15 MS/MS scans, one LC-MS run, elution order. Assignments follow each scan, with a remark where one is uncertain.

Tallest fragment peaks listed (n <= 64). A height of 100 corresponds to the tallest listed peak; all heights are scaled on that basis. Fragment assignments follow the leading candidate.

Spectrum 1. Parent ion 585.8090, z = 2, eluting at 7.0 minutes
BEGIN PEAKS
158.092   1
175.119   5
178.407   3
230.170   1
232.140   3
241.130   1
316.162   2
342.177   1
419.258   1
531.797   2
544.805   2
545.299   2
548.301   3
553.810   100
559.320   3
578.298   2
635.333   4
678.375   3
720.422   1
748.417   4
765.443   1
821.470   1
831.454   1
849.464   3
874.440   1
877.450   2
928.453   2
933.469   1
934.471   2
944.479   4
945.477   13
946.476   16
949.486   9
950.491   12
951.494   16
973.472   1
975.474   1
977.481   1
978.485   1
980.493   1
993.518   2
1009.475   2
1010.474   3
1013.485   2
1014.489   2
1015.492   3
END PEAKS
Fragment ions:
158.092	y1-NH3
175.119	y1
419.258	b1
548.301	b2
553.810	precursor-CH4SO^2
559.320	y5-CH4SO
635.333	b3
720.422	a4
748.417	b4
821.470	a5
831.454	b5-H2O
849.464	b5
978.485	b6-H2O
Top hit: [TMTpro]-NESLTM[Oxidation]R
Assignment confidence: 90%
PTMs: a TMTpro tag on the N-terminus and oxidation on M6 | Organism: Homo sapiens | Residues the ladder does not order: none

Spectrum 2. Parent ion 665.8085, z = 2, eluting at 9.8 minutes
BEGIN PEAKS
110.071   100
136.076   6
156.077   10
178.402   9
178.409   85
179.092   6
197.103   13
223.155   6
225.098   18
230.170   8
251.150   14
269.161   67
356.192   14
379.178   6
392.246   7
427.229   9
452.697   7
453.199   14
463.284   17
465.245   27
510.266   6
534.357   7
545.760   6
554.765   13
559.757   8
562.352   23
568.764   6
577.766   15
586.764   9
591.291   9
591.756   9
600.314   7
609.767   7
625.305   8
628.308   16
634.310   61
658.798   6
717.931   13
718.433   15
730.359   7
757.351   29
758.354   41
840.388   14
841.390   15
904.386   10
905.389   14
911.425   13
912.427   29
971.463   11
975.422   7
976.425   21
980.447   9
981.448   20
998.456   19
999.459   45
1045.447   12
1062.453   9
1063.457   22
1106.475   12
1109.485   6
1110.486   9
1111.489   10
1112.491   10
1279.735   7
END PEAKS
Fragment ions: no assignments
Top hit: unknown

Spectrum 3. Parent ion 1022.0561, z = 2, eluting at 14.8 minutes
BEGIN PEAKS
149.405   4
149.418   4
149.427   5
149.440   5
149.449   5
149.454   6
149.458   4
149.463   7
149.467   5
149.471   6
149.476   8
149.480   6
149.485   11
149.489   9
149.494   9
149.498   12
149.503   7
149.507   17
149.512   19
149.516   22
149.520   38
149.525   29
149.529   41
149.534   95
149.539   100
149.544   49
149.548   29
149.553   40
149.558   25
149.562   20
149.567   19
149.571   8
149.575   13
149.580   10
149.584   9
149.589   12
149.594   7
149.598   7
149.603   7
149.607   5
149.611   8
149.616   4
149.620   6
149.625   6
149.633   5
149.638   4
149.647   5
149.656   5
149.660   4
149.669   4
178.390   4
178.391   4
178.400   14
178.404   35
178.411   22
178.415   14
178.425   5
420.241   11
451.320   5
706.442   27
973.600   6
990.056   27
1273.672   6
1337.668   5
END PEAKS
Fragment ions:
451.320	y1
706.442	y4
973.600	y7
990.056	precursor-CH4SO^2
1273.672	b11-CH4SO
1337.668	b11
Top hit: [TMTpro]-TNSM[Oxidation]GSATGPLPGTK[TMTpro]
Assignment confidence: 60%

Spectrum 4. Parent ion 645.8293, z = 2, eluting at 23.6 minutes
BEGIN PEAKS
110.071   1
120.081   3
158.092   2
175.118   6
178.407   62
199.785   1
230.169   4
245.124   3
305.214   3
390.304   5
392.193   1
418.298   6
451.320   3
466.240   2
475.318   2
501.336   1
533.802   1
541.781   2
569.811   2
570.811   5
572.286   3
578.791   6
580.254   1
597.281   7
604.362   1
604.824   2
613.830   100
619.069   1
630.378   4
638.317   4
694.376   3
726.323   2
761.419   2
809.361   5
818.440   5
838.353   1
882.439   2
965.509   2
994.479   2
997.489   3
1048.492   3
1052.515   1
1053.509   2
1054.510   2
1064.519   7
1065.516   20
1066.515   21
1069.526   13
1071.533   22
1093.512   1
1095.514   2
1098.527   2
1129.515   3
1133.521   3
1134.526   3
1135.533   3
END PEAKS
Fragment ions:
120.081	immonium F
158.092	y1-NH3
175.118	y1
245.124	y2-NH3
305.214	cleaved tag
390.304	a1
392.193	y3-NH3
418.298	b1
466.240	y4
501.336	b2-CH4SO
580.254	y5-NH3
597.281	y5
613.830	precursor-CH4SO^2
630.378	b3-CH4SO
694.376	b3
726.323	y6
761.419	b4-CH4SO
809.361	y7-CH4SO
818.440	b5-CH4SO
882.439	b5
965.509	b6-CH4SO
1098.527	b7-H2O
Top hit: [TMTpro]-LM[Oxidation]EMGFSR
Assignment confidence: 90%
PTMs: a TMTpro tag on the N-terminus and oxidation on M2 | Residues the ladder does not order: F6-S7

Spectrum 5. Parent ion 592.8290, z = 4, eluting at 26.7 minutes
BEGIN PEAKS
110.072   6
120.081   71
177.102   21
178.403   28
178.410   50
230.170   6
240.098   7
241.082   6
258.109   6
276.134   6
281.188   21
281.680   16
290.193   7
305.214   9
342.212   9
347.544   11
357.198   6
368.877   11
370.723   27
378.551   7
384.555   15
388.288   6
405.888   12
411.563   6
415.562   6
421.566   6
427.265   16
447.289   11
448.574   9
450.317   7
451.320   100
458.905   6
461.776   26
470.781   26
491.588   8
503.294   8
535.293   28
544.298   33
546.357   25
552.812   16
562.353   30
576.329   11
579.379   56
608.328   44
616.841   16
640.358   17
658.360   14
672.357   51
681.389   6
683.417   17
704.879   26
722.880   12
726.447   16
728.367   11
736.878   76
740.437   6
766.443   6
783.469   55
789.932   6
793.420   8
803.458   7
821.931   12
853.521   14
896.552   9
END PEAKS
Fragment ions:
110.072	immonium H
120.081	immonium F
240.098	internal-QE-H2O
258.109	internal-QE
276.134	internal-FQ
281.680	y2-NH3^2
290.193	y2^2
305.214	cleaved tag
342.212	b4^2
370.723	b5^2
427.265	b6^2
447.289	b2
451.320	y1
461.776	b7-H2O^2
470.781	b7^2
535.293	b8-H2O^2
544.298	b8^2
546.357	b3
562.353	y2-NH3
579.379	y2
608.328	b9^2
672.357	b10^2
683.417	b4
726.447	y3
728.367	b11-NH3^2
736.878	b11^2
740.437	b5
766.443	y4-NH3
783.469	y4
793.420	b12^2
821.931	b13^2
853.521	b6
896.552	y5
Top hit: [TMTpro]-AAVHGLSM[Oxidation]QQEIGFQK[TMTpro]
Assignment confidence: 99%
PTMs: a TMTpro tag on the N-terminus, oxidation on M8 and a TMTpro tag on K16 | Organism: Homo sapiens | Residues the ladder does not order: A1-A2

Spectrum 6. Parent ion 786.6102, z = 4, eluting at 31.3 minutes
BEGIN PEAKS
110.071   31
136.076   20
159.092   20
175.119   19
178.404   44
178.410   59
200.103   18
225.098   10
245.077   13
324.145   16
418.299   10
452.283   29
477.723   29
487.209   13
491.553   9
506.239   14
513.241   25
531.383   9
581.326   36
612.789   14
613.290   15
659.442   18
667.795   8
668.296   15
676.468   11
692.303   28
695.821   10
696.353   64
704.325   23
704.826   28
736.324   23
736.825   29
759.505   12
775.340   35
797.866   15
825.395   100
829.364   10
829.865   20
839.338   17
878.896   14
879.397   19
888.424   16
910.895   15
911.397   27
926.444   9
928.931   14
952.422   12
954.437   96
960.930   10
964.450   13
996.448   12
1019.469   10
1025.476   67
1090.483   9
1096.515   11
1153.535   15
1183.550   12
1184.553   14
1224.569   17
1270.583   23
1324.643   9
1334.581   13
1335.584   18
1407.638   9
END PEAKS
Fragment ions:
110.071	immonium H
136.076	immonium Y
159.092	immonium W
175.119	y1
200.103	internal-AQ
225.098	internal-HS
245.077	internal-ED
324.145	internal-WH
452.283	b1
487.209	internal-YWH
506.239	y4
581.326	b2
667.795	y12^2
692.303	y6
696.353	b3
704.325	y13-CH4SO^2
704.826	y13-CH4SO^2 iso1
736.324	y13^2
736.825	y13^2 iso1
775.340	y7-CH4SO
825.395	b4
829.364	y14^2
829.865	y14^2 iso1
839.338	y7
878.896	y15-CH4SO^2
879.397	y15-CH4SO^2 iso1
888.424	y8-CH4SO
910.895	y15^2
911.397	y15^2 iso1
926.444	a5
952.422	y8
954.437	b5
1019.469	b15-NH3^2
1025.476	b6
1096.515	y10-CH4SO
1153.535	b7
1183.550	y11-CH4SO
1184.553	y11-CH4SO iso1
1224.569	b8
1270.583	y12-CH4SO
1334.581	y12
1335.584	y12 iso1
1407.638	y13-CH4SO
Top hit: [TMTpro]-FEDEEAQAVYWHSSAHIM[Oxidation]GEAMER
Assignment confidence: 99%
PTMs: a TMTpro tag on the N-terminus and oxidation on M18 | Organism: Homo sapiens | Residues the ladder does not order: S13-H16, G19-E20, A21-E23

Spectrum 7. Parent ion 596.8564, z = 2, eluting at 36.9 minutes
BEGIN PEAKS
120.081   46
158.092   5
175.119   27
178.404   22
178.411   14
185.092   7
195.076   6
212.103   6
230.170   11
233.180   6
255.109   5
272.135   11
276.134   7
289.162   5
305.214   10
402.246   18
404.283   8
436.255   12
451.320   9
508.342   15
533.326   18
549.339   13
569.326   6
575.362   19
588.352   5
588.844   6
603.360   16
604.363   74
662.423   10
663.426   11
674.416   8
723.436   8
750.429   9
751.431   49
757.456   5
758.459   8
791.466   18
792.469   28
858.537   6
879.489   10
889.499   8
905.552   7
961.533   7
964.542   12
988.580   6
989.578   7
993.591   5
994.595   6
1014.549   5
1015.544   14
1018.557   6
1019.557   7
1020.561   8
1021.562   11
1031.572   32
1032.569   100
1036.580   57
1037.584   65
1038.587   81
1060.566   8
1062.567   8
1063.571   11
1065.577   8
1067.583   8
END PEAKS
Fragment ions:
158.092	y1-NH3
175.119	y1
272.135	y2-NH3
289.162	y2
305.214	cleaved tag
402.246	y3
436.255	b1
549.339	b2
662.423	b3
757.456	y6
791.466	b4
Top hit: [TMTpro]-MLLEINR
Assignment confidence: 90%
PTMs: a TMTpro tag on the N-terminus | Organism: Homo sapiens | Residues the ladder does not order: none

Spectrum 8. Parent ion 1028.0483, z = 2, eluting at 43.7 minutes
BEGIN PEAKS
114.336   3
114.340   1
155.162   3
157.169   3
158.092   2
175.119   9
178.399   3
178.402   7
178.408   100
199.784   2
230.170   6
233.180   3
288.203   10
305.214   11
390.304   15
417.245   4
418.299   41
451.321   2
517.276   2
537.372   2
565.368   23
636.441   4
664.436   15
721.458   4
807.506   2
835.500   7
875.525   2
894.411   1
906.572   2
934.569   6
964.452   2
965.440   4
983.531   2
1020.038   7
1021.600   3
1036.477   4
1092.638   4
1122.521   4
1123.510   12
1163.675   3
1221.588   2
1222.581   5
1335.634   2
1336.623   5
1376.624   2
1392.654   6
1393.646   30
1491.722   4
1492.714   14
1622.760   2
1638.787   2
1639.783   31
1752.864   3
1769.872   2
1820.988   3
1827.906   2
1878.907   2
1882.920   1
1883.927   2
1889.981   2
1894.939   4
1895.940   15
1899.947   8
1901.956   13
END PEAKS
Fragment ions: no assignments
Top hit: unidentified

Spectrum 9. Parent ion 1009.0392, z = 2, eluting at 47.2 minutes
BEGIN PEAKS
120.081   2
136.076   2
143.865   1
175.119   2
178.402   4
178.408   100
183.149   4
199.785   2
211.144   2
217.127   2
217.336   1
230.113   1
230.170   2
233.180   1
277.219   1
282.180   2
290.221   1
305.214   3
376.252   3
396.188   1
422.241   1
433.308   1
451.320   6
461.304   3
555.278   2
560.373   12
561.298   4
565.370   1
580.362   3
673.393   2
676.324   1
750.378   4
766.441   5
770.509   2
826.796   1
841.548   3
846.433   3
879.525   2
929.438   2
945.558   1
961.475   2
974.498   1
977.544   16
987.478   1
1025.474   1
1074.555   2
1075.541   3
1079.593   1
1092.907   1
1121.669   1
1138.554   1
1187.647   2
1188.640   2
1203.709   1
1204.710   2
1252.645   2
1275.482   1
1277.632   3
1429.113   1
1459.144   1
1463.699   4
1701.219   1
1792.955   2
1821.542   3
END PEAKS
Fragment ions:
305.214	cleaved tag
376.252	b1
433.308	y1-H2O
451.320	y1
580.362	y2
750.378	b4
766.441	y3
879.525	y4
961.475	b6-CH4SO
1025.474	b6
1074.555	b7-CH4SO
1138.554	b7
1187.647	b8-CH4SO
1203.709	y7-CH4SO
Top hit: [TMTpro]-AMQDM[Oxidation]QLLWEK[TMTpro]
Assignment confidence: 90%
PTMs: a TMTpro tag on the N-terminus, oxidation on M5 and a TMTpro tag on K11 | Organism: Homo sapiens | Residues the ladder does not order: M2-D4, M5-Q6

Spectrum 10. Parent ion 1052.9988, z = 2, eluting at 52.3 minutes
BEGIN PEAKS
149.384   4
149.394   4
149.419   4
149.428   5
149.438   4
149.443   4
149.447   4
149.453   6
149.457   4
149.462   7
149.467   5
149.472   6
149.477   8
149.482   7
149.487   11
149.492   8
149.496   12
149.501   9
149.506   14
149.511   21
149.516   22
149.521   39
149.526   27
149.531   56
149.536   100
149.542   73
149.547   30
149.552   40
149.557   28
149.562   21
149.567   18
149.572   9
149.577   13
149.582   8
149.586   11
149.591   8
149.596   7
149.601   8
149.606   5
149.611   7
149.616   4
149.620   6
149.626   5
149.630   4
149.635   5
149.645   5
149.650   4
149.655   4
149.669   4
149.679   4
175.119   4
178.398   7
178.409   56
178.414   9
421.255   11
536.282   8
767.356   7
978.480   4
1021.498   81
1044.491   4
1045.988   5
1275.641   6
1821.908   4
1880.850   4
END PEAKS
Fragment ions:
175.119	y1
421.255	y3
536.282	y4
767.356	b4
1044.491	precursor-NH3^2
Top hit: [TMTpro]-SEMDEM[Oxidation]AVQLDDVFR
Assignment confidence: 90%
PTMs: a TMTpro tag on the N-terminus and oxidation on M6 | Organism: Homo sapiens | Residues the ladder does not order: S1-D4, E5-D11, V13-F14

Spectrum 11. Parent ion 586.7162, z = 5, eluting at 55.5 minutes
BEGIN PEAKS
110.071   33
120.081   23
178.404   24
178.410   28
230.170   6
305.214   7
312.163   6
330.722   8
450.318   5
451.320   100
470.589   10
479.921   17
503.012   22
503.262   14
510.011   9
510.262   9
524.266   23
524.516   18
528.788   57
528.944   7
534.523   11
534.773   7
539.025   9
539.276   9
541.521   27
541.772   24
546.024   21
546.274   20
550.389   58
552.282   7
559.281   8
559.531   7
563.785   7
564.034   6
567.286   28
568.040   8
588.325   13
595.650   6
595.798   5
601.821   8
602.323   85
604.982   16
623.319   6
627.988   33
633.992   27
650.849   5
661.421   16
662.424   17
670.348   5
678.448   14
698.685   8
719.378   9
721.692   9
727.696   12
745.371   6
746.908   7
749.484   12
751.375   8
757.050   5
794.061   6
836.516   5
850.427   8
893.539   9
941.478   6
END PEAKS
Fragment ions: no assignments
Top hit: unassigned

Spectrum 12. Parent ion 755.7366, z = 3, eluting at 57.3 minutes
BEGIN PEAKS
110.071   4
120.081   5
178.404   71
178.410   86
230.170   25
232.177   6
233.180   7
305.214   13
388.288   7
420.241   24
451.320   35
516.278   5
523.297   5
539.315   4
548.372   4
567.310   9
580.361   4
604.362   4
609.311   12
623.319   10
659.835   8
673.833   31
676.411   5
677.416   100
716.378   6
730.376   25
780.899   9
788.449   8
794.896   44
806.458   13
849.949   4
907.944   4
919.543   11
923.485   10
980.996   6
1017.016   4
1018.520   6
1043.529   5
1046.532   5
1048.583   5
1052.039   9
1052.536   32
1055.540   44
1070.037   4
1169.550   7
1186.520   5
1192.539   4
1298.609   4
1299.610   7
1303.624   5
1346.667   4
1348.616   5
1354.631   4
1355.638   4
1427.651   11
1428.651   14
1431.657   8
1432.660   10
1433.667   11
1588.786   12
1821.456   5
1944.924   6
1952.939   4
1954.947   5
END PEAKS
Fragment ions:
305.214	cleaved tag
451.320	y1
580.361	y2
677.416	y3
794.896	b8^2
907.944	b10^2
923.485	y5
1588.786	b8
Top hit: [TMTpro]-EEM[Oxidation]AK[TMTpro]EMDPEK[TMTpro]
Assignment confidence: 55%

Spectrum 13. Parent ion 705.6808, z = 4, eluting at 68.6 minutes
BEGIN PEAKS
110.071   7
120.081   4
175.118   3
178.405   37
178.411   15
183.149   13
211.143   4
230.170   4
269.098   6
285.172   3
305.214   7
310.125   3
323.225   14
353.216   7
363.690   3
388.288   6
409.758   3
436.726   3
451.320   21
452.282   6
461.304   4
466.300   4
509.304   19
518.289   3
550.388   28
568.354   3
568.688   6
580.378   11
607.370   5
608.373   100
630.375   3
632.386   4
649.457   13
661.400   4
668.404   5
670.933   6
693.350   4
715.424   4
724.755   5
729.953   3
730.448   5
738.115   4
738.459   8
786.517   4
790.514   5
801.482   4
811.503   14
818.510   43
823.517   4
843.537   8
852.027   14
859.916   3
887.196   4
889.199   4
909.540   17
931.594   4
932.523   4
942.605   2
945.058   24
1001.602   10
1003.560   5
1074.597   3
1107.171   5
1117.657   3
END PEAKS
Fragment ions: no assignments
Top hit: no reliable match

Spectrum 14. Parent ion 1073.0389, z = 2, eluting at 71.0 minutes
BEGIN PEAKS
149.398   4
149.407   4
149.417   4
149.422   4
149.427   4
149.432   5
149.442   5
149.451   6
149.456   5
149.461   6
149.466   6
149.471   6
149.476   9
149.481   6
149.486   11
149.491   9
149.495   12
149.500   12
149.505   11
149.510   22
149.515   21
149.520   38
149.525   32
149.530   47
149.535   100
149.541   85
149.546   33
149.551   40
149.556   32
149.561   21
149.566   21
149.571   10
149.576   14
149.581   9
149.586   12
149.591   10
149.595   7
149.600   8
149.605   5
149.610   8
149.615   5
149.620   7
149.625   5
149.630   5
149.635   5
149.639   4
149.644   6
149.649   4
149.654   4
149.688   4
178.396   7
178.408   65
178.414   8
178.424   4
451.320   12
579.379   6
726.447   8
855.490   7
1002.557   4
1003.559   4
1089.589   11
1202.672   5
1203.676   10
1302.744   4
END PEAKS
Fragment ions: no assignments
Top hit: not identified

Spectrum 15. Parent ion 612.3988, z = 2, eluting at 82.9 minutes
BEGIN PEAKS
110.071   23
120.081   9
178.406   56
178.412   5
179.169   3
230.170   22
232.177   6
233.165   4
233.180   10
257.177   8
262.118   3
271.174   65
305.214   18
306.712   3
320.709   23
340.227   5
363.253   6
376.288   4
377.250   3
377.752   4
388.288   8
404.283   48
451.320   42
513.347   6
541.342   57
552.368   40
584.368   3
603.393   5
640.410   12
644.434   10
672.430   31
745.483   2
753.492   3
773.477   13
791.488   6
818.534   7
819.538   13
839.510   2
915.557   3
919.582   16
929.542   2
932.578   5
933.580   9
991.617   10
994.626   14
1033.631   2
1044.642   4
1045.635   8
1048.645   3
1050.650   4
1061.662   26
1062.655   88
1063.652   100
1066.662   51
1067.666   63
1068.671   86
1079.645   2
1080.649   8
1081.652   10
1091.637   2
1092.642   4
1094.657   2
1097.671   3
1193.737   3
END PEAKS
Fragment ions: no assignments
Top hit: no peptide assigned

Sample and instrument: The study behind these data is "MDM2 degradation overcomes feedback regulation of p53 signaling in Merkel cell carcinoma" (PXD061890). The sample is from Homo sapiens. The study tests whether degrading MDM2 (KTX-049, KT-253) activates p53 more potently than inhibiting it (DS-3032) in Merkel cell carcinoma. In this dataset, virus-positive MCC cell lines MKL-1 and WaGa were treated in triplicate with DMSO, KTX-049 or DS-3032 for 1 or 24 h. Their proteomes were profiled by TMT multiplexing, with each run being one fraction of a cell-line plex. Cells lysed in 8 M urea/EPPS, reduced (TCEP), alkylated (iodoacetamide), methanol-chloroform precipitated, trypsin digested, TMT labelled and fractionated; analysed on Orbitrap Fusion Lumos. Proteolysis was carried out with trypsin. The mass spectrometer used was Orbitrap Fusion Lumos, with HCD as the fragmentation method.